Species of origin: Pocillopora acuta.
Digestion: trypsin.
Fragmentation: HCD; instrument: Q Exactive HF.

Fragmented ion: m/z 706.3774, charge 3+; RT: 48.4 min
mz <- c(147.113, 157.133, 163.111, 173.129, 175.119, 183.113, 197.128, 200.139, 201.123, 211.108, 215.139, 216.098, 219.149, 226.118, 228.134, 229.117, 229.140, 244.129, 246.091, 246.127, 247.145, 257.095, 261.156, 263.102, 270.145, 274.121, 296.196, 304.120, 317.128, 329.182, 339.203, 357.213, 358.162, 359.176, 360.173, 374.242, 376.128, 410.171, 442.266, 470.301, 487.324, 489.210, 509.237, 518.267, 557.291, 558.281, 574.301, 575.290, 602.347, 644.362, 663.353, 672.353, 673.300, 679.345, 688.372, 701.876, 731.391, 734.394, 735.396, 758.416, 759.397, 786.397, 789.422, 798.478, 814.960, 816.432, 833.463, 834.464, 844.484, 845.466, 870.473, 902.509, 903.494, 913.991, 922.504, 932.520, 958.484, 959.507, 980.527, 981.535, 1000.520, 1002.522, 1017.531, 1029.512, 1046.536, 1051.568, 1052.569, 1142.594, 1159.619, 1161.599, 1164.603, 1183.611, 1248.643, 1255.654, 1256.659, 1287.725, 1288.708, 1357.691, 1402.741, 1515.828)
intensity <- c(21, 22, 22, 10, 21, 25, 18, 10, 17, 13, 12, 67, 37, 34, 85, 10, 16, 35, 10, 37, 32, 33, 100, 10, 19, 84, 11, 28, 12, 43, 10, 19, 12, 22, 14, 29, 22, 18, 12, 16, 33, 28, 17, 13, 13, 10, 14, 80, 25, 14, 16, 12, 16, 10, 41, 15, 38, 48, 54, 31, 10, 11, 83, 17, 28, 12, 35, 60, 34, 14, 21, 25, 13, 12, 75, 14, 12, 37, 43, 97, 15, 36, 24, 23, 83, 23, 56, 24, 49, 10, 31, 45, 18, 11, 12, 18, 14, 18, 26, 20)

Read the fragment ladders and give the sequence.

At charge 3+, a precursor m/z of 706.3774 gives a neutral mass of 2116.110 Da.

For the y series, read from the C-terminus and start from water plus a proton (19.018):
y1 147.113: +128.095 = K
y2 261.156: +114.043 = N
y3 374.242: +113.086 = L/I
y4 487.324: +113.082 = L/I
y5 602.347: +115.023 = D
y6 731.391: +129.044 = E
y7 844.484: +113.093 = L/I
y8 959.507: +115.023 = D
y9 1046.536: +87.029 = S
y10 1159.619: +113.083 = L/I
y11 1287.725: +128.106 = K
y12 1402.741: +115.016 = D
y13 1515.828: +113.087 = L/I
Whole peptide (MH+) minus the last y ion: 601.29 = an unread stretch

From the N-terminus, the b series, with one proton (1.007) as its origin:
b2 274.121: +273.114 = maybe C(+57.02) + L/I, or S + W; order not shown
b4 489.210: +215.089 = maybe N + T, or Q + S; order not shown

Joining the ladders at b 489.210 and y 1515.828: 113.09 = L/I

These steps get as far as {273.114}{215.089}LLDKLSDLEDLLNK, leaving the gaps open. Read L as L or I.

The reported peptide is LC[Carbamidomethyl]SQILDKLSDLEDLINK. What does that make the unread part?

Gap 273.114 -> LC[Carbamidomethyl] (273.115)
Gap 215.089 -> SQ (215.091)
Whole peptide: calculated 2116.109 Da, measured 2116.110.

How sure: 99%
Explained peaks: 147.11 y1 | 261.16 y2 | 374.24 y3 | 487.32 y4 | 602.35 y5 | 731.39 y6 | 844.48 y7 | 959.51 y8 | 1046.54 y9 | 1159.62 y10 | 1287.73 y11 | 644.36 y11(2+) | 1402.74 y12 | 701.88 y12(2+) | 1515.83 y13 | 758.42 y13(2+) | 814.96 y14(2+) | 922.50 y16(2+) | 1002.52 y17(2+) | 274.12 b2 | 489.21 b4 | 244.13 y2-NH3 | 357.21 y3-NH3 | 470.30 y4-NH3 | 1029.51 y9-NH3 | 1142.59 y10-NH3 | 870.47 y15-NH3(2+) | 913.99 y16-NH3(2+) | 246.13 a2 | 329.18 internal SQI | 358.16 internal DLE | 376.13 internal C[Carbamidomethyl]SQ | 442.27 internal SQIL
Apparently also in the isolation window: LNMAFVANLFNR [z=2] - 175.12 y1 | 228.13 b2 | 359.18 b3 | 663.35 y5 | 734.39 y6 | 833.46 y7 | 980.53 y8 | 1051.57 y9